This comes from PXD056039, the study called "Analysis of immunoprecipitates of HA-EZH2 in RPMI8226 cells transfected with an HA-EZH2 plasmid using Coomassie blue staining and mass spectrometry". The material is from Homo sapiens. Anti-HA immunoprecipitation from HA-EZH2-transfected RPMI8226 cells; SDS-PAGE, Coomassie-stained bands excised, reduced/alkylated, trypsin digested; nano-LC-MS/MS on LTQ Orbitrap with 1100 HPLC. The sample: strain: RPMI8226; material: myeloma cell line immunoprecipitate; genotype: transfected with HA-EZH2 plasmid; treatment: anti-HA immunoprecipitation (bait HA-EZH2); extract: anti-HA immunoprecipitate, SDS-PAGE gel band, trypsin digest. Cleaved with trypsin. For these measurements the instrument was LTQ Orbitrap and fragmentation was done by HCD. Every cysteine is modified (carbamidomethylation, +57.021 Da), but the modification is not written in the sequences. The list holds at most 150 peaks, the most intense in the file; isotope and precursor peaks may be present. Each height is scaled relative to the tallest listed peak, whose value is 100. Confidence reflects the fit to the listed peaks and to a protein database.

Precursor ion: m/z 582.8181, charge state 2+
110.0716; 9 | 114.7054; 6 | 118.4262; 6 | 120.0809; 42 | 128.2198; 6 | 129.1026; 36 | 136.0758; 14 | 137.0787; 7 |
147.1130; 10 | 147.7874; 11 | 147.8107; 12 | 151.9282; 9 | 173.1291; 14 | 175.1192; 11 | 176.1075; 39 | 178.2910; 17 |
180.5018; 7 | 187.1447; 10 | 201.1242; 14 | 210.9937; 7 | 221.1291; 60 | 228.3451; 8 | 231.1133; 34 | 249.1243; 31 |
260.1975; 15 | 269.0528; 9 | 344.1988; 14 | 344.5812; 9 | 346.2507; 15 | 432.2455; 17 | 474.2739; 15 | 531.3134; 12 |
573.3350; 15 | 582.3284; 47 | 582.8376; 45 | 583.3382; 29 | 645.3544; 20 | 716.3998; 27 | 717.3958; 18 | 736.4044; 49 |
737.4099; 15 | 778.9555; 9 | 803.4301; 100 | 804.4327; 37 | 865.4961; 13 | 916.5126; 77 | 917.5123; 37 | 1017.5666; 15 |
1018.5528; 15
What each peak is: 147.1130 = y1 | 260.1975 = y2 | 432.2455 = y4 | 531.3134 = y5 | 645.3544 = y6 | 716.3998 = y7 | 803.4301 = y8 | 916.5126 = y9 | 1017.5666 = y10 | 249.1243 = b2 | 129.1026 = y1-18 | 231.1133 = b2-18 | 344.1988 = b3-18 | 221.1291 = a2 | 173.1291 = internal-LS-28 | 201.1242 = internal-LS | 120.0809 = imm F | 804.4327 = y8 M+1 | 917.5123 = y9 M+1
Peptide: FTLSANVGDLK
Chance of being right: 99%
Other contenders: nothing close
Mods: none
Elemental formula: C52H85N13O17
Calculated monoisotopic mass: 1163.6186 Da
Intensity explained: 56%
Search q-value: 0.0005
Observed mass: 1163.622 Da
Order taken from the database: G8-D9